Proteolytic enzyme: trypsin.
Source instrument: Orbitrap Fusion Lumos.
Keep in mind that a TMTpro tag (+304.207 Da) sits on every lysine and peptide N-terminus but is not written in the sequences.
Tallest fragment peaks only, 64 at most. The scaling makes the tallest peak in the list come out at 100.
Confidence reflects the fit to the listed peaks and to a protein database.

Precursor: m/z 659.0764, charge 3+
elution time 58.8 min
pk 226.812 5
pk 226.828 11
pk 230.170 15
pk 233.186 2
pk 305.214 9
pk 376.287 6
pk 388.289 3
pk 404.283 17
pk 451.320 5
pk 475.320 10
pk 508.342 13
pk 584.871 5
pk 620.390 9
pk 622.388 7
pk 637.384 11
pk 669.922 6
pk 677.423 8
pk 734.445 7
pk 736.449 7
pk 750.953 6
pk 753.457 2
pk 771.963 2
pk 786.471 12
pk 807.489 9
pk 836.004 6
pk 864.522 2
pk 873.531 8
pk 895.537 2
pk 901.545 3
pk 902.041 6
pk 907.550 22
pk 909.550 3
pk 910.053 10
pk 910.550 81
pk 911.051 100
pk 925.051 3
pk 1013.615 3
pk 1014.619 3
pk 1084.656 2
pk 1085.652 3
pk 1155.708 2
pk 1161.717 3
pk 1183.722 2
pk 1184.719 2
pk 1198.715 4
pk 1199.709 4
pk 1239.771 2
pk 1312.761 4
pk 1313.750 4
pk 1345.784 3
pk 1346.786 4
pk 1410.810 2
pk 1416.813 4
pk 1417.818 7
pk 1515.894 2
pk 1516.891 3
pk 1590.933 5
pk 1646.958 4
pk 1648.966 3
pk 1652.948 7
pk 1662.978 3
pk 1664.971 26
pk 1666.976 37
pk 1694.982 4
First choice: VAFGGKAVEGK [0.98]
Elemental formula: C72[13C]21H154N16[15N]6O23
Precursor error: -0.5 ppm
Bond coverage: 8 of 10
Observed mass: 1974.207 Da
Peak annotations: y1 = 451.320, y2 = 508.342, y3 = 637.384, y4 = 736.449, y5 = 807.489, y8++ = 677.423, y9++ = 750.953, y10++ = 786.471, b1 = 404.283, b2 = 475.320, b3 = 622.388, b6++ = 584.871, b7 = 1239.771, b7++ = 620.390, b8++ = 669.922, b9++ = 734.445, a1 = 376.287, cleaved tag = 305.214